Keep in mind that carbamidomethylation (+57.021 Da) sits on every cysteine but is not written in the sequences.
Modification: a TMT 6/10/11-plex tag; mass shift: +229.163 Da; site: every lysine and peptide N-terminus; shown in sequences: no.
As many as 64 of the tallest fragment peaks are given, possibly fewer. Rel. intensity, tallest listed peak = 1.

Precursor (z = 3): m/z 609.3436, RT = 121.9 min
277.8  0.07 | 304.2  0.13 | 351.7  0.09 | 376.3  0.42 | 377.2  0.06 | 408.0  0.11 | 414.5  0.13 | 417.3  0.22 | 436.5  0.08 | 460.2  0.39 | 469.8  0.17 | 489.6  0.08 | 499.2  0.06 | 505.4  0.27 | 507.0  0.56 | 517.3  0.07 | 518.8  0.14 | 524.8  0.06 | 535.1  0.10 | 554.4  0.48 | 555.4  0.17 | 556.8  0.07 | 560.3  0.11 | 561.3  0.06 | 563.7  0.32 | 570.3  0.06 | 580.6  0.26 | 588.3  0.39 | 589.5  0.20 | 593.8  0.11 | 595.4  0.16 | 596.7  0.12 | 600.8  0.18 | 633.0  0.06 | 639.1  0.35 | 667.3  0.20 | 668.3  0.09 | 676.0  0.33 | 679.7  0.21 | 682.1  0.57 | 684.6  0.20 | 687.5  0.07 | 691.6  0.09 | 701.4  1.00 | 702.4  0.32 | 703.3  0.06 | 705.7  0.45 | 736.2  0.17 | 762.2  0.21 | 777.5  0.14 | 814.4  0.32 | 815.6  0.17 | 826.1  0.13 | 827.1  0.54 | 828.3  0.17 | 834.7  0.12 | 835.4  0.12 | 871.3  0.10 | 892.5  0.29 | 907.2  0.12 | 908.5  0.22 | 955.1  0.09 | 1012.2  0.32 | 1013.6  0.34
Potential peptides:
1. SLSALIGQCIHIER (0.99)
Chemical formula: C76[13C]4H137N22[15N]O23S | Theoretical neutral mass: 1825.0083 Da | Error: +0.4 ppm | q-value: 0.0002 | From protein: Retrotransposon-derived protein PEG10 (PEG10, Q86TG7) | Position in protein: 226-239 | Species: Homo sapiens | Residues the ladder does not order: S1-S3, Q8-C9, E13-R14
Peak annotations: 701.4: b(5), 507.0: y(8)++, 554.4: y(4), 705.7: b(11)++, 588.3: b(4), 702.4: b(5) iso1, 814.4: b(6), 563.7: y(9)++, 580.6: b(9)++, 417.3: y(3), 762.2: b(12)++, 667.3: y(5), 589.5: b(4) iso1, 555.4: y(4) iso1, 815.6: b(6) iso1, 304.2: y(2), 560.3: a(4), 871.3: b(7), 668.3: y(5) iso1, 436.5: b(7)++, 277.8: y(4)++, 517.3: b(3), 570.3: b(4)-H2O, 499.2: b(3)-H2O

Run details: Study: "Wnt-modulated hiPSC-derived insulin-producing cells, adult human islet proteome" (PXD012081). The sample was prepared from Homo sapiens. Conditions of this sample: run type: fraction series; material: hiPSC-derived pancreatic endocrine cells and adult pancreatic islets (mixed in TMT pool); extract: basic pH reversed-phase peptide fraction. Digestion of the proteins employed trypsin. Which instrument and fragmentation? Orbitrap Fusion and CID. The fragment scans are low resolution (about ±0.5 m/z).